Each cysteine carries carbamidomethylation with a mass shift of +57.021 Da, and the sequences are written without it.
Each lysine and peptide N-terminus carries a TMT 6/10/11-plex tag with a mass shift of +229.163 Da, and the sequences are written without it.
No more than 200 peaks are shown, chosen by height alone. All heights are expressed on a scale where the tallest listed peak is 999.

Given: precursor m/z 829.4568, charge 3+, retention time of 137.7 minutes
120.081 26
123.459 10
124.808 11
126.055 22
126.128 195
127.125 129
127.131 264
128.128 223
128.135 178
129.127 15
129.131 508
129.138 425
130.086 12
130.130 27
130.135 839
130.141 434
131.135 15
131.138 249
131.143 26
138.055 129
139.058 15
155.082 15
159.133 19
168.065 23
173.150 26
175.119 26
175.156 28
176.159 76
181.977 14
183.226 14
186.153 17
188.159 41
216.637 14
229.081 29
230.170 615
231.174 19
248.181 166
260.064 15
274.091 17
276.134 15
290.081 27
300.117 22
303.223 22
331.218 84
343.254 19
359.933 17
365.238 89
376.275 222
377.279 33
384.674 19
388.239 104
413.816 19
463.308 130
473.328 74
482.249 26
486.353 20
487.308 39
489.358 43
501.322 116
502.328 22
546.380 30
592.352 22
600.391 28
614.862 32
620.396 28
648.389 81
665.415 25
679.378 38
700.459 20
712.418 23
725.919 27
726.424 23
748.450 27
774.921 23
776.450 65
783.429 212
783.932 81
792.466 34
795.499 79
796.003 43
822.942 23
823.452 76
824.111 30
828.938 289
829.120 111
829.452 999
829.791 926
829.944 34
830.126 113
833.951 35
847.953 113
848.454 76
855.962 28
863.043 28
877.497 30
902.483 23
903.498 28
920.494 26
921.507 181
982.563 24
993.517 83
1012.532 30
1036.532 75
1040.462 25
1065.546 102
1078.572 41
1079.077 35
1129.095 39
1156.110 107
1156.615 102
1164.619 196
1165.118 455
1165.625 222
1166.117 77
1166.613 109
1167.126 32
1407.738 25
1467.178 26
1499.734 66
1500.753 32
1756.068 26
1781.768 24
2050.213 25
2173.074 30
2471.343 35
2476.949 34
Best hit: TGLFQTSKEDELSESK
Certainty: near certain
Lower-ranked matches: nothing close
Elemental formula: C100[13C]12H183N22[15N]3O37
Error: -1.4 ppm
Intensity explained: 69%
Bonds covered: 13 of 15
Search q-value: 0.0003
Protein's organism: Homo sapiens
Neutral mass: 2485.349 Da
Stretches of unproven order: S7-E9
Assignments: 376.275 y1, 463.308 y2, 592.352 y3, 679.378 y4, 792.466 y5, 921.507 y6, 1036.532 y7, 855.962 y11++, 993.517 y13++, 1078.572 y15++, 331.218 b1, 388.239 b2, 501.322 b3, 648.389 b4, 776.450 b5, 877.497 b6, 725.919 b9++, 783.429 b10++, 847.953 b11++, 1012.532 b14++, 903.498 y6-H2O, 774.921 b10-NH3++, 303.223 a1, 473.328 a3, 620.396 a4, 748.450 a5, 823.452 precursor-H2O+++, 829.452 precursor+++, 120.081 imm(F), 230.170 tag ion, 126.128 reporter ion, 127.125 reporter ion, 127.131 reporter ion, 128.128 reporter ion, 128.135 reporter ion, 129.127 reporter ion, 129.131 reporter ion, 129.138 reporter ion, 130.130 reporter ion, 130.135 reporter ion, 130.141 reporter ion, 131.135 reporter ion, 131.138 reporter ion, 131.143 reporter ion, 231.174 tag ion iso1, 377.279 y1 iso1, 502.328 b3 iso1, 726.424 b9++ iso1, 783.932 b10++ iso1, 829.791 precursor+++ iso1, 830.126 precursor+++ iso2, 848.454 b11++ iso1, 1079.077 y15++ iso1

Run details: This sample is of Homo sapiens origin. Conditions of this sample: material: lung tissue; clinical group: never-smoker lung adenocarcinoma without EGFR or ALK alteration; extract: tryptic peptides, high-pH reversed-phase fraction, global proteome; fraction: 21. The digesting enzyme was trypsin. Fragmentation was carried out by HCD, with Q Exactive as the instrument.